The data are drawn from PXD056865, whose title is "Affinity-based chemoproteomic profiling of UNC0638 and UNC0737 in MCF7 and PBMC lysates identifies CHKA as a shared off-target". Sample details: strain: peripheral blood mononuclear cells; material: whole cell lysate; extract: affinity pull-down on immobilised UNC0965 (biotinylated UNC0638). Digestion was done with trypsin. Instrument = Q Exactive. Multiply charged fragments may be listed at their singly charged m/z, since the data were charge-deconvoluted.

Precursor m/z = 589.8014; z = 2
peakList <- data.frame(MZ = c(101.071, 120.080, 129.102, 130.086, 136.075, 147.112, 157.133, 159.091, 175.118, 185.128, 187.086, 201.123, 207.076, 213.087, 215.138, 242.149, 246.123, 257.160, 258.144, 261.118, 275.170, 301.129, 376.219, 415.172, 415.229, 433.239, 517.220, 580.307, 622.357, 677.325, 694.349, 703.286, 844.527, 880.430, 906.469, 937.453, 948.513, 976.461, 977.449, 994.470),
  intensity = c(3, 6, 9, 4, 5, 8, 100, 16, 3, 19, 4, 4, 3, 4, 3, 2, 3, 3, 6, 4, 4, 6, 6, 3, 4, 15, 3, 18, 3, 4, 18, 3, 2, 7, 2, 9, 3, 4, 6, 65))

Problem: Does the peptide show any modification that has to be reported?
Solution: No reportable modification.

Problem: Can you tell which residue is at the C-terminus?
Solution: The residue is lysine (K).

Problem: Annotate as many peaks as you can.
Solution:
Imm-Q	101.071
Imm-F	120.080
y1-H2O	129.102
y1-NH3	130.086
y1	147.112
a2	157.133
Imm-W	159.091
b2	185.128
b3	242.149
y2-H2O	257.160
y2-NH3	258.144
y2	275.170
internal-WN	301.129
y3	376.219
internal-GGWN	415.172
y4-H2O	415.229
y4	433.239
y5	580.307
y6-NH3	677.325
y6	694.349
y7	880.430
y8	937.453
y9-H2O	976.461
y9-NH3	977.449
y9	994.470

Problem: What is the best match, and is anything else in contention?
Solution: AIGGWNFGTQK
Certainty: 0.99

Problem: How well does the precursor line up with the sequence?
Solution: That is an error of +0.2 ppm, since the calculated m/z is 589.8013.

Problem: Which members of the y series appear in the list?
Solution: y1, y2, y3, y4, y5, y6, y7, y8 and y9.